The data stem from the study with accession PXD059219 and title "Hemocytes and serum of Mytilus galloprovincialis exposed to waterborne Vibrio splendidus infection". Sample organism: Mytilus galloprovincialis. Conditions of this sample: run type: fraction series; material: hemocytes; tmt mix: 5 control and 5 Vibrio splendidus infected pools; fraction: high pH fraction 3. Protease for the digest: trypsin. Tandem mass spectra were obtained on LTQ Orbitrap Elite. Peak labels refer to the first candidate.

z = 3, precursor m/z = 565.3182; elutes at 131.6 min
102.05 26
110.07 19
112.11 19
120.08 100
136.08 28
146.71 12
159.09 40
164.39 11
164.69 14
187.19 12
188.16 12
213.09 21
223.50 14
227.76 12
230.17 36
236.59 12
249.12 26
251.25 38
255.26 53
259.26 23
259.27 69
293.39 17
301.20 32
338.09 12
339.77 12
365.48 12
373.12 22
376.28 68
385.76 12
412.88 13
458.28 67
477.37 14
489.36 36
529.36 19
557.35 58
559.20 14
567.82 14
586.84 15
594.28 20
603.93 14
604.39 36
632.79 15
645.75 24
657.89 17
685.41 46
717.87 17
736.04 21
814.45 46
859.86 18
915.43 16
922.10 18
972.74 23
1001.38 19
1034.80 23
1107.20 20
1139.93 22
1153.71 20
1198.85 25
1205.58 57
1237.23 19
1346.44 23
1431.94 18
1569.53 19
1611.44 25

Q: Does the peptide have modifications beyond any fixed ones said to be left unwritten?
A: Yes, the peptide carries a TMT 6/10/11-plex tag on the N-terminus and a TMT 6/10/11-plex tag on K10.

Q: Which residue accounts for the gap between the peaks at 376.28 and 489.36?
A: Observed difference: 113.08. Matching residue: leucine or isoleucine (L/I). Residue mass: 113.08.

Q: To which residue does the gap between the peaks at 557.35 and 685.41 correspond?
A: Here the gap is 128.06, a match for glutamine (Q) with its residue mass of 128.06.

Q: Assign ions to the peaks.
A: 102.05 is Imm-E; 120.08 is Imm-F; 230.17 is tag ion; 376.28 is y1; 458.28 is b2; 489.36 is y2; 529.36 is a3; 557.35 is b3; 604.39 is y3; 685.41 is b4; 814.45 is b5; 1205.58 is b8

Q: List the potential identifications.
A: {"[TMT6plex]-VEVQEFEDIK[TMT6plex]": 0.99}